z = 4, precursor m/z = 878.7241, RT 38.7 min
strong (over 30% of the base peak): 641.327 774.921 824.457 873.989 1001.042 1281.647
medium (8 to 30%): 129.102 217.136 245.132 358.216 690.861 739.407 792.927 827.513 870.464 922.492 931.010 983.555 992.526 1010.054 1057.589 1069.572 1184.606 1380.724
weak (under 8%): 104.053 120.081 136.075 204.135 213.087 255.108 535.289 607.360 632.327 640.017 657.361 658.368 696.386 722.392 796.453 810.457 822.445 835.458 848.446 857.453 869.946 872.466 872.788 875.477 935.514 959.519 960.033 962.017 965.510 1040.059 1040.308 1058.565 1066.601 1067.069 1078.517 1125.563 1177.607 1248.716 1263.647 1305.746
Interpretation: MLLIGKPAPHFSANAVVNGTIVPDFSLDQFKGK (confident, 99%)
Modified residues: none
Chemical formula: C162H255N41O44S
Explained intensity: 74%
Bond coverage: 18 of 32
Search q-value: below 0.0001
Neutral mass: 3510.867 Da
Peaks accounted for:
1281.647  y11
641.327  y11^2
824.457  b16^2
1001.042  b20-H2O^2
774.921  b15^2
873.989  b17^2
129.102  y1-H2O
245.132  b2
358.216  b3
1010.054  b20^2
217.136  a2
1380.724  y12
739.407  b14^2
690.861  y12^2
1069.572  y9
931.010  b18^2
922.492  y8
1184.606  y10
1057.589  b21-H2O^2
959.519  b19^2
640.017  b19^3
120.081  Imm-F
213.087  internal PD
722.392  y6
1066.601  b21^2
607.360  y5
1263.647  y11-H2O
835.458  y7
204.135  y2
104.053  Imm-M
632.327  y11-H2O^2
535.289  y9^2

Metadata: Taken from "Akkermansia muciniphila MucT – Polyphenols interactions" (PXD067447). The sample is from Akkermansia muciniphila ATCC BAA-835. Recorded for this sample: strain: MucT (ATCC BAA-835); material: cells; medium: basal medium; treatment: vehicle control; time: 12 h. Proteins were digested with trypsin. Run on Orbitrap Exploris 480, fragmented with HCD.